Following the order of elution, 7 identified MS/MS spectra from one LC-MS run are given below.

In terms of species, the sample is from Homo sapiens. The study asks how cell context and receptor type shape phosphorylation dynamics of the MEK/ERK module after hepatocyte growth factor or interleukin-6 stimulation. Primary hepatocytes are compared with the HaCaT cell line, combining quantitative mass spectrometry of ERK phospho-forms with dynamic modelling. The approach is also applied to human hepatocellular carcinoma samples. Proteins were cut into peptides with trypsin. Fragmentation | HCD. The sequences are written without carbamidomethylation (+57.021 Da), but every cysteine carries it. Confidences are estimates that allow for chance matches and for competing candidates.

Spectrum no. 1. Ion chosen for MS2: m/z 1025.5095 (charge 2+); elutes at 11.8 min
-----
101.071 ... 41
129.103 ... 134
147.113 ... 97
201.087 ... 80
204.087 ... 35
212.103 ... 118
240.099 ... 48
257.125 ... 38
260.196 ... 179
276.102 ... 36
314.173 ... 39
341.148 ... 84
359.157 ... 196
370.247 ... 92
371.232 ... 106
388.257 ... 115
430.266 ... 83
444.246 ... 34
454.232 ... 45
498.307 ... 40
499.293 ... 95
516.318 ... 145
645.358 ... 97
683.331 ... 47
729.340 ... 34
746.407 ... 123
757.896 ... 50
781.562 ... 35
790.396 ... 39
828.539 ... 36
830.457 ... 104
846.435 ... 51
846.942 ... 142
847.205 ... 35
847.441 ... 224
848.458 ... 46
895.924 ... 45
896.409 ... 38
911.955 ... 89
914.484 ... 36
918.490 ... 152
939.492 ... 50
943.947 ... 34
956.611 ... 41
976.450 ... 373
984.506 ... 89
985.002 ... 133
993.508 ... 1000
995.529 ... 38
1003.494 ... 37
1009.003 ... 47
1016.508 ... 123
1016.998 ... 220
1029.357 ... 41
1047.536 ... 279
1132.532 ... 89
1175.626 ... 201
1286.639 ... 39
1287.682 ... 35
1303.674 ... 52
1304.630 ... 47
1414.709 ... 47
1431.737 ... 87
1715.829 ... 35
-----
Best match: GTAELM[Oxidation]QQKEATTEQQLK
Estimated probability: 99%
Peak annotations: 147.11 [y1]; 260.20 [y2]; 388.26 [y3]; 516.32 [y4]; 645.36 [y5]; 746.41 [y6]; 847.44 [y7]; 918.49 [y8]; 1047.54 [y9]; 1175.63 [y10]; 1303.67 [y11]; 1431.74 [y12]; 846.44 [y14^2+]; 359.16 [b4]; 1003.49 [b9]; 1132.53 [b10]; 1304.63 [b12]; 895.92 [b16^2+]; 129.10 [y1-18]; 370.25 [y3-18]; 371.23 [y3-17]; 498.31 [y4-18]; 499.29 [y4-17]; 1414.71 [y12-17]; 212.10 [b3-18]; 341.15 [b4-18]; 454.23 [b5-18]; 939.49 [b9-64]; 943.95 [b17-17^2+]; 993.51 [precursor-64^2+]; 1016.51 [precursor-18^2+]; 1017.00 [precursor-17^2+]; 201.09 [internal AE]; 257.13 [internal QQ]; 276.10 [internal M[Oxidation]Q]; 314.17 [internal AEL]; 101.07 [imm. Q]

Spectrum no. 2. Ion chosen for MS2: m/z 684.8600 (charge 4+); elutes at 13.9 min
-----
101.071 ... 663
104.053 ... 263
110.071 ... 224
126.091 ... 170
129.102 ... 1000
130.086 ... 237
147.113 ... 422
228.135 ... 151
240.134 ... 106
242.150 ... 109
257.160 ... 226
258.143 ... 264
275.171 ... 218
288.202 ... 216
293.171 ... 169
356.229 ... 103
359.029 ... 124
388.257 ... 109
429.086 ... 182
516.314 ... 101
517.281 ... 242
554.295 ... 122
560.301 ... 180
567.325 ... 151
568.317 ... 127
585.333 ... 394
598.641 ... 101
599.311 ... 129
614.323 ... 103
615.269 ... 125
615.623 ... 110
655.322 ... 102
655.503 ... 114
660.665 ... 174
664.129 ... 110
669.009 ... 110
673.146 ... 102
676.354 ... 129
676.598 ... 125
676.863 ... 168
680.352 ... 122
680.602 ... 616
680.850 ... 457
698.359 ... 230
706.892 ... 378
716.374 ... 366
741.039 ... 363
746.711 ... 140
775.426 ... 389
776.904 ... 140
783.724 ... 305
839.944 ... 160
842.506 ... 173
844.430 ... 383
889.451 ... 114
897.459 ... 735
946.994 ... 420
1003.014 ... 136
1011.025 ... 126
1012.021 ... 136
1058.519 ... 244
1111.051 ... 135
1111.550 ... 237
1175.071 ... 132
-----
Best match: [Acetyl]-KGKQTMQVDEHARPQTTLEQLQK
Estimated probability: 98%
Peak annotations: 147.11 [y1]; 275.17 [y2]; 388.26 [y3]; 516.31 [y4]; 706.89 [y12^2+]; 775.43 [y13^2+]; 517.28 [y13^3+]; 839.94 [y14^2+]; 560.30 [y14^3+]; 897.46 [y15^2+]; 598.64 [y15^3+]; 946.99 [y16^2+]; 1011.03 [y17^2+]; 228.14 [b2]; 356.23 [b3]; 585.33 [b5]; 293.17 [b5^2+]; 716.37 [b6]; 844.43 [b7]; 1058.52 [b9]; 1111.05 [b19^2+]; 741.04 [b19^3+]; 1175.07 [b20^2+]; 783.72 [b20^3+]; 129.10 [y1-18]; 130.09 [y1-17]; 257.16 [y2-18]; 258.14 [y2-17]; 567.33 [b5-18]; 698.36 [b6-18]; 680.35 [precursor-18^4+]; 680.60 [precursor-17^4+]; 242.15 [internal QL]; 101.07 [imm. Q]; 104.05 [imm. M]; 110.07 [imm. H]; 680.85 [precursor-17^4+ isotope]; 1111.55 [b19^2+ isotope]

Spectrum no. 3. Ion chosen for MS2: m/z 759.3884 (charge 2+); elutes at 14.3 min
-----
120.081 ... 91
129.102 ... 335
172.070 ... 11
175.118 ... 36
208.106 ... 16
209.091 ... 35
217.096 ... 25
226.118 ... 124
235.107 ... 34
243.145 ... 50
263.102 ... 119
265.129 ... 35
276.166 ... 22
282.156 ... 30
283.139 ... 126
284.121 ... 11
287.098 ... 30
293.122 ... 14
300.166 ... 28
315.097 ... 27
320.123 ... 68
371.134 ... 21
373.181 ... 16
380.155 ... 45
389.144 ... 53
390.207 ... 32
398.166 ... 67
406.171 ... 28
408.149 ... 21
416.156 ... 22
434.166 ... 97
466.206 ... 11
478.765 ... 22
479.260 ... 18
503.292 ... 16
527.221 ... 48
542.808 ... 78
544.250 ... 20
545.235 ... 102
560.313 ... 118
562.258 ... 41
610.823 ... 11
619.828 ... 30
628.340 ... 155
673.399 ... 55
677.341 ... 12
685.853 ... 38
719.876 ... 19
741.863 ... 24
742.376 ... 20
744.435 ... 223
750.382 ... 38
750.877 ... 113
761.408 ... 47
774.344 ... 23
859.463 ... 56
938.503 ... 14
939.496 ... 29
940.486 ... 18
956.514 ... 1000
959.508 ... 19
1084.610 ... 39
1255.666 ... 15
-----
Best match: FDGNKPDALGLNTR
Estimated probability: 99%
Peak annotations: 175.12 [y1]; 276.17 [y2]; 390.21 [y3]; 503.29 [y4]; 560.31 [y5]; 673.40 [y6]; 744.44 [y7]; 859.46 [y8]; 956.51 [y9]; 478.77 [y9^2+]; 1084.61 [y10]; 542.81 [y10^2+]; 1255.67 [y12]; 628.34 [y12^2+]; 685.85 [y13^2+]; 263.10 [b2]; 320.12 [b3]; 434.17 [b4]; 562.26 [b5]; 774.34 [b7]; 373.18 [y3-17]; 938.50 [y9-18]; 619.83 [y12-17^2+]; 677.34 [y13-17^2+]; 416.16 [b4-18]; 544.25 [b5-18]; 545.24 [b5-17]; 235.11 [a2]; 406.17 [a4]; 750.38 [precursor-18^2+]; 750.88 [precursor-17^2+]; 172.07 [internal GN]; 243.15 [internal NK]; 284.12 [internal PDA]; 287.10 [internal DGN]; 300.17 [internal GNK]; 120.08 [imm. F]

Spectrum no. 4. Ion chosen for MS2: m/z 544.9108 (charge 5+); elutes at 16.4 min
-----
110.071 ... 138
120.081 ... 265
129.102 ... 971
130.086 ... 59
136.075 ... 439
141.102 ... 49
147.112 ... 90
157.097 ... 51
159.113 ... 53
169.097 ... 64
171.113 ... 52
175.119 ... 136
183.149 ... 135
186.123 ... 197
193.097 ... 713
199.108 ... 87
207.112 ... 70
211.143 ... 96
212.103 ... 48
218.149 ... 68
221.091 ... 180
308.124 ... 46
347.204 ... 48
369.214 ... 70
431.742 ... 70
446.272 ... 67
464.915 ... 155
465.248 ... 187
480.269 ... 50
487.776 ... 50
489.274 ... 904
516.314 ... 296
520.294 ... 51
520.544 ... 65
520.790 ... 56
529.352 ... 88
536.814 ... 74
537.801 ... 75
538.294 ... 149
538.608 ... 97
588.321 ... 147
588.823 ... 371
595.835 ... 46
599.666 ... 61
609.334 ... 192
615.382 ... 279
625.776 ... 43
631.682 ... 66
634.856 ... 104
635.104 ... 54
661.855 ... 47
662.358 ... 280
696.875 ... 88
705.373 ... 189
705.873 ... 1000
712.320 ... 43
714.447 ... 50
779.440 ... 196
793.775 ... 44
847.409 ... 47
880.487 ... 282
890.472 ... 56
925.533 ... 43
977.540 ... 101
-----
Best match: GKGVFNSGLKGGVHLTKDPNVVGQLAK
Estimated probability: 90%
Peak annotations: 147.11 [y1]; 218.15 [y2]; 516.31 [y5]; 615.38 [y6]; 714.45 [y7]; 520.79 [y10^2+]; 793.78 [y23^3+]; 186.12 [b2]; 631.68 [b19^3+]; 129.10 [y1-18]; 130.09 [y1-17]; 169.10 [b2-17]; 110.07 [imm. H]; 120.08 [imm. F]

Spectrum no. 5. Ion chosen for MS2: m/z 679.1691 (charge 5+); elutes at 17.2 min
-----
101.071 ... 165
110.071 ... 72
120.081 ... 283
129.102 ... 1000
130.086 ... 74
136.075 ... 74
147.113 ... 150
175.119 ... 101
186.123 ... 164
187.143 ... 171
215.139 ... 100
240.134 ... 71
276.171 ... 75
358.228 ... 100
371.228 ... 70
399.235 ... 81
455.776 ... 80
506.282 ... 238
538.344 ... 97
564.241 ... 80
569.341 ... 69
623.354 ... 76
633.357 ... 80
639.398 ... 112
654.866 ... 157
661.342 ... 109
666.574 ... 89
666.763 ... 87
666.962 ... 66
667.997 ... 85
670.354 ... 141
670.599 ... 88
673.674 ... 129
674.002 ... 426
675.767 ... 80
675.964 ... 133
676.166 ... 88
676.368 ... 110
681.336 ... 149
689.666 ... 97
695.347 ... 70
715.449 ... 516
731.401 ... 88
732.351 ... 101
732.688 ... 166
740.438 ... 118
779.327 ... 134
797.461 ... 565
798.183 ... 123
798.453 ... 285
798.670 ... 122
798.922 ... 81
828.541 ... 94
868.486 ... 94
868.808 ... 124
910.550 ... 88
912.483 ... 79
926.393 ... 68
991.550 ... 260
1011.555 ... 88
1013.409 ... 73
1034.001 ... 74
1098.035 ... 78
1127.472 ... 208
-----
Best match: GKQTM[Oxidation]QVDEHARPQTTLEQLQKLPPVFKK
Estimated probability: 90%
Peak annotations: 147.11 [y1]; 715.45 [y6]; 358.23 [y6^2+]; 828.54 [y7]; 868.49 [y22^3+]; 186.12 [b2]; 1034.00 [b18^2+]; 689.67 [b18^3+]; 1098.04 [b19^2+]; 732.35 [b19^3+]; 129.10 [y1-18]; 130.09 [y1-17]; 675.77 [precursor-17^5+]; 569.34 [internal PPVFK]; 101.07 [imm. Q]; 110.07 [imm. H]; 120.08 [imm. F]; 675.96 [precursor-17^5+ isotope]; 676.17 [precursor-17^5+ 2nd isotope]; 676.37 [precursor-17^5+ 3rd isotope]; 732.69 [b19^3+ isotope]
Probable second peptide in the scan: AGSRYEDFSNLGTTHLLR [z=3] - 175.12 [y1]; 538.34 [y4]; 740.44 [y6]; 779.33 [b7]; 797.46 [y7]; 910.55 [y8]; 926.39 [b8]; 1127.47 [b10]

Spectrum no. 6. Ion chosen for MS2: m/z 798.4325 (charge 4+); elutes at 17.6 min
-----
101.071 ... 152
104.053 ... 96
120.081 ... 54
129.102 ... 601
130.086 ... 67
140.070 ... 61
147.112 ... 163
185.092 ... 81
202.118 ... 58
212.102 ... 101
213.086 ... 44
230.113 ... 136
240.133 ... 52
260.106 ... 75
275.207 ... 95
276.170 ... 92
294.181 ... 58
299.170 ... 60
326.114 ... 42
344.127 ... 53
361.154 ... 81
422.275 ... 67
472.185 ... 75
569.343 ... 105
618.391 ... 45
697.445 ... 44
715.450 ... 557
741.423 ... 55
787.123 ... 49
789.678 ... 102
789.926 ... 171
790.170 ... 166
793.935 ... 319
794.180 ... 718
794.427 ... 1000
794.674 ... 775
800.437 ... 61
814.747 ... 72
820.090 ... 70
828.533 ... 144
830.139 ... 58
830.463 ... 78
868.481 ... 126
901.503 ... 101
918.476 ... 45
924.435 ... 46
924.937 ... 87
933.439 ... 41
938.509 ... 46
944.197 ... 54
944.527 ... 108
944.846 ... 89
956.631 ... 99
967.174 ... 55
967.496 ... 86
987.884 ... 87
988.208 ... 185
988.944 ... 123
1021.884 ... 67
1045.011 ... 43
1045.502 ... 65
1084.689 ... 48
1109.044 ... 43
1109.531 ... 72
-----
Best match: QTMQVDEHARPQTTLEQLQKLPPVFKK
Estimated probability: 99%
Peak annotations: 147.11 [y1]; 275.21 [y2]; 422.28 [y3]; 618.39 [y5]; 715.45 [y6]; 828.53 [y7]; 956.63 [y8]; 1084.69 [y9]; 787.12 [y20^3+]; 830.14 [y21^3+]; 868.48 [y22^3+]; 901.50 [y23^3+]; 944.20 [y24^3+]; 230.11 [b2]; 361.15 [b3]; 933.44 [b16^2+]; 129.10 [y1-18]; 130.09 [y1-17]; 212.10 [b2-18]; 213.09 [b2-17]; 344.13 [b3-17]; 472.19 [b4-17]; 924.44 [b16-18^2+]; 924.94 [b16-17^2+]; 1045.01 [b18-18^2+]; 1045.50 [b18-17^2+]; 1109.04 [b19-18^2+]; 1109.53 [b19-17^2+]; 101.07 [a1]; 202.12 [a2]; 793.94 [precursor-18^4+]; 794.18 [precursor-17^4+]; 260.11 [internal MQ]; 276.17 [internal FK]; 294.18 [internal PPV]; 569.34 [internal PPVFK]; 104.05 [imm. M]; 120.08 [imm. F]; 794.43 [precursor-17^4+ isotope]; 794.67 [precursor-17^4+ 2nd isotope]; 944.53 [y24^3+ isotope]

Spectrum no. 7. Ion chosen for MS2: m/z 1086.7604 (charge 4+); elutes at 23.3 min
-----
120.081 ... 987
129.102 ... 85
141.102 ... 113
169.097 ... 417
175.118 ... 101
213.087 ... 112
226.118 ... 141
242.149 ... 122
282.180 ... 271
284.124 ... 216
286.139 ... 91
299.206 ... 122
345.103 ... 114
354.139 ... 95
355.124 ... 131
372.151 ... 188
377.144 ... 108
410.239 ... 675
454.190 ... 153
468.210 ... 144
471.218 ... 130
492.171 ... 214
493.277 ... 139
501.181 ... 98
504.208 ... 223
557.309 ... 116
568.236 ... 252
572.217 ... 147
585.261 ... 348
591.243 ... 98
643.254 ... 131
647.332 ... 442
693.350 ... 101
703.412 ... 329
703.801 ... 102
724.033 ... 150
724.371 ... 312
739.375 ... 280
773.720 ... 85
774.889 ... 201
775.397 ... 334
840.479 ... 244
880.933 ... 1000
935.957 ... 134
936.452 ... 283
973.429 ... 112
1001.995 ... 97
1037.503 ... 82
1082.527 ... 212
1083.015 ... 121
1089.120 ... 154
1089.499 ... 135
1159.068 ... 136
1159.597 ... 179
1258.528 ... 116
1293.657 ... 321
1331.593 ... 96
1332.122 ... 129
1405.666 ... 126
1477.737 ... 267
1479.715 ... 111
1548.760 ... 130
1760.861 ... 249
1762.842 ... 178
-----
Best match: ANGEVNPQYDSTFLFDNDFPALQPDAPSPGPSDHPLFQAK
Estimated probability: 90%
Peak annotations: 493.28 [y4]; 703.41 [y6]; 840.48 [y7]; 1293.66 [y12]; 647.33 [y12^2+]; 1477.74 [y14]; 739.38 [y14^2+]; 1548.76 [y15]; 774.89 [y15^2+]; 1760.86 [y17]; 880.93 [y17^2+]; 724.03 [y21^3+]; 1159.07 [y22^2+]; 372.15 [b4]; 471.22 [b5]; 585.26 [b6]; 973.43 [b9]; 129.10 [y1-18]; 935.96 [y18-18^2+]; 936.45 [y18-17^2+]; 354.14 [b4-18]; 355.12 [b4-17]; 454.19 [b5-17]; 568.24 [b6-17]; 1258.53 [b12-18]; 141.10 [internal PA-28]; 169.10 [internal PA]; 213.09 [internal PD]; 226.12 [internal PQ]; 242.15 [internal LQ]; 282.18 [internal PAL]; 284.12 [internal PDA]; 286.14 [internal GEV]; 345.10 [internal DND]; 377.14 [internal FDN]; 410.24 [internal PALQ]; 468.21 [internal PDAPS]; 492.17 [internal FDND]; 504.21 [internal PQYD]; 557.31 [internal PLFQA]; 591.24 [internal PQYDS]; 120.08 [imm. F]; 724.37 [y21^3+ isotope]; 775.40 [y15^2+ isotope]